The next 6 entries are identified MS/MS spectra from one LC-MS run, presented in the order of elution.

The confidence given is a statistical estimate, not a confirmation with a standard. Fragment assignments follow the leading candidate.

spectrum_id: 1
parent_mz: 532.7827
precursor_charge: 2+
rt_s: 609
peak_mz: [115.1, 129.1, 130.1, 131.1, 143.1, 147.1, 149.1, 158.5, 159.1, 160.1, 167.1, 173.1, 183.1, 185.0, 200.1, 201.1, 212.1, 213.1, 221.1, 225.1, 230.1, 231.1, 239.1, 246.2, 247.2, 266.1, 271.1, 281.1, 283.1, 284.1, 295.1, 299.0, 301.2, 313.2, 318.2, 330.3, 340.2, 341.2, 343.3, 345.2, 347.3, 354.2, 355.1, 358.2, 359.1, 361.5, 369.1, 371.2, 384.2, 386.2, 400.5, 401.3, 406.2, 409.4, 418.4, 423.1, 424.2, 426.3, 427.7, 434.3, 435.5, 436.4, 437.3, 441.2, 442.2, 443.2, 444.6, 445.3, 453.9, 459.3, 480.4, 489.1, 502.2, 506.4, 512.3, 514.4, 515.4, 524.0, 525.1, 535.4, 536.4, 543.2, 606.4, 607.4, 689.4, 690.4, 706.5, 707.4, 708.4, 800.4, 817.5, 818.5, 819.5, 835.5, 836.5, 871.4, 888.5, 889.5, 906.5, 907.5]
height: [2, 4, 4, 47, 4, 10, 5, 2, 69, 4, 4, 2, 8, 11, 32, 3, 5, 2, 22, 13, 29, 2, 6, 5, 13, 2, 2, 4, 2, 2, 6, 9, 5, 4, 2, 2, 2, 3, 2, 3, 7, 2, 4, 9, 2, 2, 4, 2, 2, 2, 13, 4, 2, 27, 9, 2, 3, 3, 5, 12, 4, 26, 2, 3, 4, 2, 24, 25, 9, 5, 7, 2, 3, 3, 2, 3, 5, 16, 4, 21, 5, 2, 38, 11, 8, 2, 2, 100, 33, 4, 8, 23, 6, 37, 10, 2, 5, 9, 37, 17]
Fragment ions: 129.1 y1-H2O; 131.1 a2; 147.1 y1; 159.1 b2; 212.1 b3-H2O; 230.1 b3; 246.2 y2; 340.2 b4-H2O; 341.2 b4-NH3; 347.3 y3; 358.2 b4; 359.1 b4 iso1; 409.4 y8-H2O++; 418.4 y8++; 434.3 y4; 435.5 y4 iso1; 441.2 b5-H2O; 442.2 b5-NH3; 453.9 y9++; 459.3 b5; 502.2 a6; 512.3 b6-H2O; 524.0 precursor-H2O++; 535.4 y5; 536.4 y5 iso1; 606.4 y6; 607.4 y6 iso1; 689.4 y7-H2O; 707.4 y7; 708.4 y7 iso1; 817.5 y8-H2O; 818.5 y8-NH3; 835.5 y8; 836.5 y8 iso1; 888.5 y9-H2O; 889.5 y9-NH3; 906.5 y9; 907.5 y9 iso1
Putative IDs:
#1 SAAQTATSTVK	99%
Modified residues: none | Intensity explained: 65% | Organism: Ruminiclostridium cellulolyticum | Observed mass: 1063.551 Da

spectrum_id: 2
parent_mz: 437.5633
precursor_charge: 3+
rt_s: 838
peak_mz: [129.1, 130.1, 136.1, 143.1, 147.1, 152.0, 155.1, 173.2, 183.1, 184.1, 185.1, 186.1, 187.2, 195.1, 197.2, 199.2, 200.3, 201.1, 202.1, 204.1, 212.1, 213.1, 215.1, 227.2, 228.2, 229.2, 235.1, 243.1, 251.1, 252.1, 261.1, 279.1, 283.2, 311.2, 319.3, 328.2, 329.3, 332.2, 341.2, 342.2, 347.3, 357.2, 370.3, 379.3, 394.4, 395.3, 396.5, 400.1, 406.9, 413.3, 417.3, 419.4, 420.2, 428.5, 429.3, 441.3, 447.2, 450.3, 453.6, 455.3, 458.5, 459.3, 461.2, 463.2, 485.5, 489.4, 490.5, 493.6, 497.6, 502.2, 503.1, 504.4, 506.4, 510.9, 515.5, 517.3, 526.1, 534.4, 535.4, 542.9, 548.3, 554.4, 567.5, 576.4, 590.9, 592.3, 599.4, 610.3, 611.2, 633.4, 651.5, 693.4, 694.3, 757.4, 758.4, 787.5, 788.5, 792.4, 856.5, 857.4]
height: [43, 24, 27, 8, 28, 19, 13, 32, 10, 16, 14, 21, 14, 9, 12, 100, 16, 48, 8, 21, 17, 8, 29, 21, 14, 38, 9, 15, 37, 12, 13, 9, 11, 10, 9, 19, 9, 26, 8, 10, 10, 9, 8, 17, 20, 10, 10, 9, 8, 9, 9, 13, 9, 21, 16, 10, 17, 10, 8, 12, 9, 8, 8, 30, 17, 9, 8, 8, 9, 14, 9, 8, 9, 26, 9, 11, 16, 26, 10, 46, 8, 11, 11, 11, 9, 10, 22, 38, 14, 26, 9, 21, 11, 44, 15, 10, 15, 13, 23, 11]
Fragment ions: 129.1 y1-H2O; 136.1 imm Y; 147.1 y1; 199.2 a2; 227.2 b2; 332.2 y3; 341.2 b3; 379.3 y6++; 447.2 y4; 455.3 b4; 542.9 y9++; 554.4 b5; 599.4 y10++; 610.3 y5; 611.2 y5 iso1; 757.4 y6; 758.4 y6 iso1; 856.5 y7; 857.4 y7 iso1
Putative IDs:
#1 LINNVM(+15.99)YDGKK	99%
Modified residues: oxidation on M6 | Intensity explained: 31% | Organism: Ruminiclostridium cellulolyticum | Observed mass: 1309.668 Da

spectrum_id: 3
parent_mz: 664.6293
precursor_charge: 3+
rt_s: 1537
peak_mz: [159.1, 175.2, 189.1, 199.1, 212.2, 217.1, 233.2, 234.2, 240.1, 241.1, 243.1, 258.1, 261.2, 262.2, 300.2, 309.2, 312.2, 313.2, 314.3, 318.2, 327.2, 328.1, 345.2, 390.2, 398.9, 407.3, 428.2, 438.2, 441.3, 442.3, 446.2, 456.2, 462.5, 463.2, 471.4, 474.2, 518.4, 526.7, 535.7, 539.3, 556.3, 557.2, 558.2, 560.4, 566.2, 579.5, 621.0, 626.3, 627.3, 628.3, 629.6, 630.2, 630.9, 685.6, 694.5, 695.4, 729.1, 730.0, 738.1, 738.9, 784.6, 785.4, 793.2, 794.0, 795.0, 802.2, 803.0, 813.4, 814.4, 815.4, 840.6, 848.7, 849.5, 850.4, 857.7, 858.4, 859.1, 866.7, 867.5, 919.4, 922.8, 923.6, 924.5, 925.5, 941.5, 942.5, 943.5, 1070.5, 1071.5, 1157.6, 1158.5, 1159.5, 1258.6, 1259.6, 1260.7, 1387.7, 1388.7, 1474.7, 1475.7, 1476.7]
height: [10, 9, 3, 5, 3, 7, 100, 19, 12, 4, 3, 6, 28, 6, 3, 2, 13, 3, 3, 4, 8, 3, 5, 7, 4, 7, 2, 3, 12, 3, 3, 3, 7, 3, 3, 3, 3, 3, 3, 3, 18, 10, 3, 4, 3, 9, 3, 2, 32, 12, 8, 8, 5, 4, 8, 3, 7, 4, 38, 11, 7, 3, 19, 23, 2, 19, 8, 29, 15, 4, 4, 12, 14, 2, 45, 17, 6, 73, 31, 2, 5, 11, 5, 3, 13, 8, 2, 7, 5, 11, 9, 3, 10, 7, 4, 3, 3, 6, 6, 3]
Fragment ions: 159.1 imm W; 175.2 y1; 233.2 a2; 261.2 b2; 312.2 y2; 390.2 b3; 441.3 y3; 442.3 y3 iso1; 518.4 b4; 539.3 y4-NH3; 556.3 y4; 579.5 y9++; 627.3 y5; 628.3 y5 iso1; 630.2 y10++; 694.5 y11++; 738.1 y12++; 802.2 y13++; 813.4 y6; 814.4 y6 iso1; 857.7 y14-H2O++; 866.7 y14++; 941.5 y7; 942.5 y7 iso1; 1070.5 y8; 1071.5 y8 iso1; 1157.6 y9; 1158.5 y9 iso1; 1258.6 y10; 1259.6 y10 iso1; 1387.7 y11; 1474.7 y12; 1475.7 y12 iso1
Putative IDs:
#1 FIEQSETSEQWADEHR	99%
Modified residues: none | Intensity explained: 59% | Organism: Ruminiclostridium cellulolyticum | Observed mass: 1990.866 Da

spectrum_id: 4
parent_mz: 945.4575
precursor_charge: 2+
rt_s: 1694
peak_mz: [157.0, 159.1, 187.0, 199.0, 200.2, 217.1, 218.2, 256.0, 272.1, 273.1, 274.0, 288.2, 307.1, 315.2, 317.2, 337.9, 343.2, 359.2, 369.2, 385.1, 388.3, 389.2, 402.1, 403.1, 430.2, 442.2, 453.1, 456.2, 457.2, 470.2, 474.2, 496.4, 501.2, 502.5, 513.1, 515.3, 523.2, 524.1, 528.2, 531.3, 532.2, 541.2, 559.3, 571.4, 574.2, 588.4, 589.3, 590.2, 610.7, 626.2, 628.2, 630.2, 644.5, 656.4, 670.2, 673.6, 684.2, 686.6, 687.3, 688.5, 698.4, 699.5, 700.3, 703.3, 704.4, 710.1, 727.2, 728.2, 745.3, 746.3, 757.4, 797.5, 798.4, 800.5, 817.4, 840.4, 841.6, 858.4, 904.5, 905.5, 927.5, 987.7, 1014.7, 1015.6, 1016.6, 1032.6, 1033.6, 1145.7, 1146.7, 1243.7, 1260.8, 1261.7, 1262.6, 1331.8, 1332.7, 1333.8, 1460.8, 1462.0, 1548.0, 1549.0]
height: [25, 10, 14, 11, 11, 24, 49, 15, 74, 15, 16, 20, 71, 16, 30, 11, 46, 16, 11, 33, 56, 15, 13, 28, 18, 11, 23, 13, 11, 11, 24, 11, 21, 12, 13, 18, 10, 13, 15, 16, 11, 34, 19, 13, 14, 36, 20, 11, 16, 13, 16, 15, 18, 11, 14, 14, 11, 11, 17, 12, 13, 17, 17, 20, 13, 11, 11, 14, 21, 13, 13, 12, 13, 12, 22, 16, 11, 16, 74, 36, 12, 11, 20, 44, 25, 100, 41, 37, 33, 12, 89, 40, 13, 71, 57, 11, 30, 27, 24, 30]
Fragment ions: 157.0 b2; 200.2 y2-H2O; 218.2 y2; 272.1 b3; 315.2 a4; 317.2 y3; 343.2 b4; 388.3 y4; 389.2 y4 iso1; 430.2 b5; 531.3 a6; 541.2 b6-H2O; 559.3 b6; 571.4 y6-NH3; 588.4 y6; 630.2 b7; 703.3 y7; 745.3 b8; 746.3 b8 iso1; 800.5 y8-NH3; 817.4 y8; 840.4 b9-H2O; 841.6 b9-H2O iso1; 858.4 b9; 904.5 y9; 905.5 y9 iso1; 1015.6 y10-NH3; 1016.6 y10-NH3 iso1; 1032.6 y10; 1033.6 y10 iso1; 1145.7 y11; 1146.7 y11 iso1; 1243.7 y12-NH3; 1260.8 y12; 1261.7 y12 iso1; 1331.8 y13; 1332.7 y13 iso1; 1460.8 y14; 1462.0 y14 iso1; 1548.0 y15
Putative IDs:
#1 GVDASEADIQSNDSIAVAK	99%
Modified residues: none | Intensity explained: 59% | Organism: Ruminiclostridium cellulolyticum | Observed mass: 1888.900 Da

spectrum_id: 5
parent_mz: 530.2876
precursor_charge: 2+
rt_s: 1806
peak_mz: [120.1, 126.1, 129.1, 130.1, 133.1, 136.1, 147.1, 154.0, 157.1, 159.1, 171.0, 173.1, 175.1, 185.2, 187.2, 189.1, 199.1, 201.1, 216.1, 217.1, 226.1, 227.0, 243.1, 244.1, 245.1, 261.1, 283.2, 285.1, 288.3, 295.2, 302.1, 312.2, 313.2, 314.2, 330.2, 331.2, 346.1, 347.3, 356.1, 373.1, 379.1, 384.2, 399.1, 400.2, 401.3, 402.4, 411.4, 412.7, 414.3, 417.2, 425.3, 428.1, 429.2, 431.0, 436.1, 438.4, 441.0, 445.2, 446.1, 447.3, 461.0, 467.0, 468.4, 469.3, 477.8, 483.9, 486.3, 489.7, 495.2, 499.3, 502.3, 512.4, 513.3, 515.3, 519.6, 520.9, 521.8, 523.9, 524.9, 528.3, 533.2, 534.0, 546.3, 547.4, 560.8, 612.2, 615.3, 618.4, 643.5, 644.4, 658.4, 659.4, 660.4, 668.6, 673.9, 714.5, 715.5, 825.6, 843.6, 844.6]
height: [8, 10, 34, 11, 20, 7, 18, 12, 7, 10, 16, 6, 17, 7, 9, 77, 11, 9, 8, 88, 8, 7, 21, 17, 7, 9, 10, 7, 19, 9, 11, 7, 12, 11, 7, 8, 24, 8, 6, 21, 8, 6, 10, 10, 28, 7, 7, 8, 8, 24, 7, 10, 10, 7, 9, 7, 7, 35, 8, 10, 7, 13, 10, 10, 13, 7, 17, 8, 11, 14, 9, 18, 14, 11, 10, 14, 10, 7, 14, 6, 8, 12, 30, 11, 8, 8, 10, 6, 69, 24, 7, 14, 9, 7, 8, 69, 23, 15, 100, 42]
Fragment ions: 157.1 y1-H2O; 175.1 y1; 189.1 a2; 199.1 b2-H2O; 217.1 b2; 288.3 y2; 346.1 b3; 401.3 y3; 402.4 y3 iso1; 417.2 b4; 512.4 y4-H2O or b5-H2O; 643.5 y5; 644.4 y5 iso1; 659.4 b6; 714.5 y6; 715.5 y6 iso1; 825.6 y7-H2O; 843.6 y7; 844.6 y7 iso1
Putative IDs:
#1 SEEAIEILR	99%
Modified residues: none | Intensity explained: 44% | Organism: Methanothrix soehngenii | Observed mass: 1058.561 Da

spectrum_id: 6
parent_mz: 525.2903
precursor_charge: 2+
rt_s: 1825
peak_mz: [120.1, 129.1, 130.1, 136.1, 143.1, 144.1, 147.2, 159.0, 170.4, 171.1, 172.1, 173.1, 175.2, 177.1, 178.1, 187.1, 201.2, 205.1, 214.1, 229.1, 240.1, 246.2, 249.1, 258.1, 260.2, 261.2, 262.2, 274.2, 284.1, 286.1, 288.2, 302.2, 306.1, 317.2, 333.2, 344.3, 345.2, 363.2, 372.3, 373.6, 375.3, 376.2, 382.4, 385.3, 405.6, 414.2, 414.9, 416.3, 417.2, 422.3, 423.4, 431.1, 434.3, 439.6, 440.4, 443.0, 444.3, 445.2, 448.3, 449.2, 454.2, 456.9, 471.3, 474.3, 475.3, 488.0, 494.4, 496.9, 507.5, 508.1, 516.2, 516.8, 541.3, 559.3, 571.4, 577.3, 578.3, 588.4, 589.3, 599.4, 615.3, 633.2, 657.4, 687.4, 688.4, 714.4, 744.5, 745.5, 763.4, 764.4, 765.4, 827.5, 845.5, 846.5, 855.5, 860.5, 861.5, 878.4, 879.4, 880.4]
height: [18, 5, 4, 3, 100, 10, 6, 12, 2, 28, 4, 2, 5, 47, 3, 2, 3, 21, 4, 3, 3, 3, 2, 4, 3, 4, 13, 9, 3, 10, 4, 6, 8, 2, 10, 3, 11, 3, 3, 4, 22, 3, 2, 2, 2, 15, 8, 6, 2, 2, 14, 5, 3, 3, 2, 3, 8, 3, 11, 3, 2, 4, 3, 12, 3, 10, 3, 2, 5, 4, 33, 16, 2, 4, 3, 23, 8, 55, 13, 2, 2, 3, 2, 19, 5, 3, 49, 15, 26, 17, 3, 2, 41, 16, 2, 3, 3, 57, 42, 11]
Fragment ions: 120.1 imm F; 175.2 y1; 177.1 a2; 187.1 b2-H2O; 205.1 b2; 262.2 y2; 288.2 b3-H2O; 306.1 b3; 345.2 b4-H2O; 363.2 b4; 375.3 y3; 376.2 y3 iso1; 423.4 y8++; 434.3 a5; 444.3 b5-H2O; 445.2 b5-H2O iso1; 474.3 y4; 475.3 y4 iso1; 488.0 y9-H2O++; 516.2 precursor-H2O++; 559.3 b6-NH3; 571.4 y5-NH3; 588.4 y5; 589.3 y5 iso1; 657.4 b7-H2O; 687.4 y6; 688.4 y6 iso1; 744.5 y7; 745.5 y7 iso1; 827.5 y8-H2O; 845.5 y8; 846.5 y8 iso1
Putative IDs:
#1 GFTGVNVLSR	99%
Modified residues: none | Intensity explained: 45% | Organism: Ruminiclostridium cellulolyticum | Observed mass: 1048.566 Da

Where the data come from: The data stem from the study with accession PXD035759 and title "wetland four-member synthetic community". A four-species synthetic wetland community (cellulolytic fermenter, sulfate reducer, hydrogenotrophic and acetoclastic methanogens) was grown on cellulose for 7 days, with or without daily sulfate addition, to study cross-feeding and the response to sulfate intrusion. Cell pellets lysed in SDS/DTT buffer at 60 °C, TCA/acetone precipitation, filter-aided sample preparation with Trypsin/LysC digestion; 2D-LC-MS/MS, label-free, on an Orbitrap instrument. Sample details: organism: Ruminiclostridium cellulolyticum + Desulfovibrio vulgaris + Methanospirillum hungatei + Methanosaeta concilii; strain: H10 + Hildenborough + JF-1 + GP6; material: cells (quad-culture cell pellet); medium: modified VM medium with 10 g/L cellulose. enzyme=trypsin. Setup: LTQ Orbitrap Elite, HCD. Fragment masses are of low resolution, good to about 0.5 m/z.